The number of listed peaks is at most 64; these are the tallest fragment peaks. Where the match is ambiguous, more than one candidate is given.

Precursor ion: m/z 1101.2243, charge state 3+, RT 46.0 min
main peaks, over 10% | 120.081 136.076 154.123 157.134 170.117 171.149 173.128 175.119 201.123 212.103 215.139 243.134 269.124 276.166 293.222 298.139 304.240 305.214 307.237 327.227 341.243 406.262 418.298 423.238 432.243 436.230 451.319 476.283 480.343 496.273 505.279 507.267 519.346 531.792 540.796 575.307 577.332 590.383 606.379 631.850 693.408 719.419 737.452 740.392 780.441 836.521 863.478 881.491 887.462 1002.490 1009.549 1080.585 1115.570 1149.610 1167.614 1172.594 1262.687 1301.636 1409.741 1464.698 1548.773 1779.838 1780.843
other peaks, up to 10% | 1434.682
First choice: (+304.21)-TLSSSTQASIEIDSLYEGIDFYTSITR (prob. 0.99)
Mods: a TMTpro tag on the N-terminus
Error: -1.9 ppm
Cleavages seen: 22 of 26
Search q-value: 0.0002
Source protein: Heat shock cognate 71 kDa protein (Hspa8, P63017)
Location: 273-299
Fragment assignments: 120.081 = imm(F) | 136.076 = imm(Y) | 173.128 = internal LS-CO | 175.119 = y1 | 201.123 = internal LS | 215.139 = internal IT | 243.134 = internal IE | 276.166 = y2 | 305.214 = intact tag | 406.262 = b1 | 476.283 = y4 | 519.346 = b2 | 577.332 = y5 | 606.379 = b3 | 693.408 = b4 | 740.392 = y6 | 780.441 = b5 | 863.478 = b6-H2O | 881.491 = b6 | 887.462 = y7 | 1002.490 = y8 | 1009.549 = b7 | 1080.585 = b8 | 1115.570 = y9 | 1149.610 = b9-H2O | 1167.614 = b9 | 1172.594 = y10 | 1262.687 = b10-H2O | 1301.636 = y11 | 1409.741 = b11 | 1464.698 = y12 | 1779.838 = y15 | 1780.843 = y15 iso1

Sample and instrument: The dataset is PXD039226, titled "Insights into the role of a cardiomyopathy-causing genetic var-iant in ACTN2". The sample analysed here came from Mus musculus. The study asks how the cardiomyopathy-causing Actn2 p.Met228Thr missense variant affects the developing heart, using homozygous mouse embryos, which die before birth. Ventricles from wild-type and homozygous E15.5 embryos (6 per group) were compared by TMT-labelled quantitative proteomics, multiplexed in a single run. The sample: strain: C57BL/6J; material: embryonic heart ventricle; time: embryonic day 15.5; multiplexed genotypes: wild type and homozygous Actn2 p.Met228Thr (6 each). Peptides were produced with trypsin as the protease. MS/MS acquired on Q Exactive HF.